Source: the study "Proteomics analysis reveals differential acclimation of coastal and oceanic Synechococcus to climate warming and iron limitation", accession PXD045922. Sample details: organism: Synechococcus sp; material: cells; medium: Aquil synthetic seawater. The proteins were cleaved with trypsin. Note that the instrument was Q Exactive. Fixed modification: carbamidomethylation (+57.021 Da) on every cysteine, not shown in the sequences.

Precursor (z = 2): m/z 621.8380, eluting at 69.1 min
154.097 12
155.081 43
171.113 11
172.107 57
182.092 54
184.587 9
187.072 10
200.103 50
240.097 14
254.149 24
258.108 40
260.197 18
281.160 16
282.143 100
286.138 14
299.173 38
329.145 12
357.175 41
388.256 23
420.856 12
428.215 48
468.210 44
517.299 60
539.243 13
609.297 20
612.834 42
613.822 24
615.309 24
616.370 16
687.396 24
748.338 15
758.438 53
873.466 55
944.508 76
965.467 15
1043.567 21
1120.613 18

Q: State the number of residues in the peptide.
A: Peptide length = 12 residues.

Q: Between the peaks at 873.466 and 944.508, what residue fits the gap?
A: The step is 71.042; alanine (A) has residue mass 71.037 and matches it.

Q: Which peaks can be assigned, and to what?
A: y2 (260.197), y3 (388.256), y4 (517.299), y5 (616.370), y6 (687.396), y7 (758.438), y8 (873.466), y9 (944.508), y10 (1043.567), b2 (200.103), b3 (299.173), b2-H2O (182.092), b3-H2O (281.160), b3-NH3 (282.143), b5-NH3 (468.210), b6-NH3 (539.243), b7-H2O (609.297), b10-H2O (965.467), a2 (172.107), precursor-H2O 2+ (612.834), internal AV (171.113), internal AD (187.072), internal EQ-H2O (240.097), internal EQ (258.108), internal VAD (286.138), internal ADAA (329.145), internal VEQ (357.175), internal AVEQ (428.215)

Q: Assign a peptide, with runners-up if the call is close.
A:
1. QAVADAAVEQIK (confidence 99%)

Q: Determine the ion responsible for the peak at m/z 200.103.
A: At m/z 200.103 the ion is b2, which denotes the first 2 residues (QA), charge 1+.

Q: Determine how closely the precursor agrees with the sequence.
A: The error is -0.1 ppm, given a calculated m/z of 621.8381.

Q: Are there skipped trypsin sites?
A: No site was missed.

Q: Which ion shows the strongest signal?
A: Peak m/z 282.143 -> b3-NH3: the first 3 residues (QAV), charge 1+ after loss of ammonia.